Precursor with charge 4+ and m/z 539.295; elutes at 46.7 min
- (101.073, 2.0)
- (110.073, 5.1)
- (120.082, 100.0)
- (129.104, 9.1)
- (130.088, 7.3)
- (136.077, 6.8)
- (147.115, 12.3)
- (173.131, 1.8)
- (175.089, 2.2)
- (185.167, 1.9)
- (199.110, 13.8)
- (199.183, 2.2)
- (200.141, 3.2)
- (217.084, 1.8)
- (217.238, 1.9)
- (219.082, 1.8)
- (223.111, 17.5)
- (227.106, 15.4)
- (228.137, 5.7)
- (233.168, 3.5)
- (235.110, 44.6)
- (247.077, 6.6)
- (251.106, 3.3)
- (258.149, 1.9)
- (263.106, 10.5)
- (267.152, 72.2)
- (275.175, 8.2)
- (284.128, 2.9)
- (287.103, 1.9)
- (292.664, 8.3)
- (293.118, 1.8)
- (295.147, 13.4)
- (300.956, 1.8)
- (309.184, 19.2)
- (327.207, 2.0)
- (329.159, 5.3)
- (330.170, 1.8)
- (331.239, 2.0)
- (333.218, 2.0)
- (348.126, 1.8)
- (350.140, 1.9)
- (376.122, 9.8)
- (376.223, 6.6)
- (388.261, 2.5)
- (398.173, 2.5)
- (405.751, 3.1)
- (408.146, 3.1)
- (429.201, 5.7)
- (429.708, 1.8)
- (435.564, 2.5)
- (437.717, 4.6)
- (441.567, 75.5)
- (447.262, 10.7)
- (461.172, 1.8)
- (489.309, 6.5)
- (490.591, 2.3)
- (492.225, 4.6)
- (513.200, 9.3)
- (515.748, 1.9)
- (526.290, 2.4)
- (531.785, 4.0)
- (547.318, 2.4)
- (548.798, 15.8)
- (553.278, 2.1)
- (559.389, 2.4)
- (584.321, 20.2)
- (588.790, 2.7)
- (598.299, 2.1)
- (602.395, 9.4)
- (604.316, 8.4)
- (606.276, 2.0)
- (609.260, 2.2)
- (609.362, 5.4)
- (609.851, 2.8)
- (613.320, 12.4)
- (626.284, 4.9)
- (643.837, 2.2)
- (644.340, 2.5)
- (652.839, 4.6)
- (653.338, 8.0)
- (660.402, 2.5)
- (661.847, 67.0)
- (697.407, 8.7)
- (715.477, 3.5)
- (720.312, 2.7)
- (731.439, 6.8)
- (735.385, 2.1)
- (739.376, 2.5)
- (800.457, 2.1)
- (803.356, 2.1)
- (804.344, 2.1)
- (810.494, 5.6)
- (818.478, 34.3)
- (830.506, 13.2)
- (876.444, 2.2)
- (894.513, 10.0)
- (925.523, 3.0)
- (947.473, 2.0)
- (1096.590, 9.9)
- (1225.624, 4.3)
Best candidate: RGDYNGGTVQVIPHITDAIK (confidence 90%)
PTMs: none; Calculated mass: 2153.1229 Da; Share of listed intensity explained: 10%; Bonds covered: 9 of 19; Measured neutral mass: 2153.151 Da; Order not shown by the fragments: R1-D3, T8-I12, P13-H14, T16-D17, A18-I19
Fragment annotation: y_1+ = 147.115 | y_8+ = 894.513 | y_1-H2O+ = 129.104 | y_1-NH3+ = 130.088 | Imm-Y = 136.077 | y_11-NH3++ = 609.362 | b_3+ = 329.159 | Imm-H = 110.073 | b_4+ = 492.225 | b_7+ = 720.312 | y_6+ = 660.402 | b_14-NH3++ = 739.376 | y_5+ = 547.318 | b_8-H2O+ = 803.356 | b_8-NH3+ = 804.344 | b_5+ = 606.276 | Imm-Q = 101.073 | y_3+ = 331.239 | b_10-H2O++ = 515.748
Apparently also in the isolation window: FFPEGNDLIHATGAK, charge 3, m/z 539.61; its peaks: y_3+ = 275.175 | b_2+ = 295.147 | y_4+ = 376.223 | y_5+ = 447.262 | y_6+ = 584.321 | y_7+ = 697.407 | y_8+ = 810.494 | y_9+ = 925.523 | y_11+ = 1096.590 | y_12+ = 1225.624

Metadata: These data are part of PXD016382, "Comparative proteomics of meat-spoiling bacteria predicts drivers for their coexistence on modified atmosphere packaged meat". Conditions of this sample: material: bacterial cells; medium: meat simulation medium; time: exponential growth phase. The digestion used trypsin. The mass spectrometer used was Q Exactive HF-X, with HCD as the fragmentation method.